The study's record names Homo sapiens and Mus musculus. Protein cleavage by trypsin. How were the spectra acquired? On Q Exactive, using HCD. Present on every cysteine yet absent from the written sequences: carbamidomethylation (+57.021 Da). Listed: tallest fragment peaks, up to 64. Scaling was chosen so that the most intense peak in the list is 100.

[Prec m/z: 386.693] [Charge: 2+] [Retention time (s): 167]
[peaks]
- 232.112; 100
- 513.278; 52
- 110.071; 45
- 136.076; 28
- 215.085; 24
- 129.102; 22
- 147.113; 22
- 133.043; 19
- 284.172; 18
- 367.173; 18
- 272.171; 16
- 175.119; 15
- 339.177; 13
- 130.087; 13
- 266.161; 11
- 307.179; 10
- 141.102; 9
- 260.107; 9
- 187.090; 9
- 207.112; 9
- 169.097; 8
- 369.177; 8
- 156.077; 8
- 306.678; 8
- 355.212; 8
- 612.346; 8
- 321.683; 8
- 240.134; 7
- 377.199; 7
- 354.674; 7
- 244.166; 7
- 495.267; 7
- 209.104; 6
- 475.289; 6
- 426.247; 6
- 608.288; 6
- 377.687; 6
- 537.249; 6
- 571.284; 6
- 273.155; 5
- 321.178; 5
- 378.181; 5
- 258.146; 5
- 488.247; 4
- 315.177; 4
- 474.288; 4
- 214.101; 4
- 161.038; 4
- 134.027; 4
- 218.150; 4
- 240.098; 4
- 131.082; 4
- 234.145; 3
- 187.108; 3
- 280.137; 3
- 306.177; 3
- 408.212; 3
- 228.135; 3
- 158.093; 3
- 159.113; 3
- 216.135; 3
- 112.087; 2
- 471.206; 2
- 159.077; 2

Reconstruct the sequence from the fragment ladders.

Converting the precursor at m/z 386.693 (2+) to neutral mass gives 771.371 Da.

y series (read from the C-terminus; start 19.018, water plus a proton):
y1 147.113: +128.095 = K
y2 284.172: +137.059 = H
y3 355.212: +71.040 = A
y4 426.247: +71.035 = A
y5 513.278: +87.031 = S
y6 612.346: +99.068 = V
From the last y ion up to MH+: 160.03 = C(+57.02)

The assignment is CVSAAHK, and calculation gives its mass as 771.370 Da.

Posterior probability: 99%
Fragment annotation:
m/z 110.071: imm. H
m/z 129.102: y1-18
m/z 130.087: y1-17
m/z 131.082: SA-28 internal
m/z 133.043: a1
m/z 147.113: y1
m/z 159.077: SA internal
m/z 159.113: VS-28 internal
m/z 169.097: VS-18 internal
m/z 187.108: VS internal
m/z 209.104: AH internal
m/z 232.112: a2
m/z 240.134: VSA-18 internal
m/z 258.146: VSA internal
m/z 260.107: b2
m/z 266.161: y2-18
m/z 284.172: y2
m/z 306.678: y6^2+
m/z 355.212: y3
m/z 367.173: SAAH internal
m/z 377.687: precursor-18^2+
m/z 378.181: precursor-17^2+
m/z 426.247: y4
m/z 471.206: b5-18
m/z 495.267: y5-18
m/z 513.278: y5
m/z 612.346: y6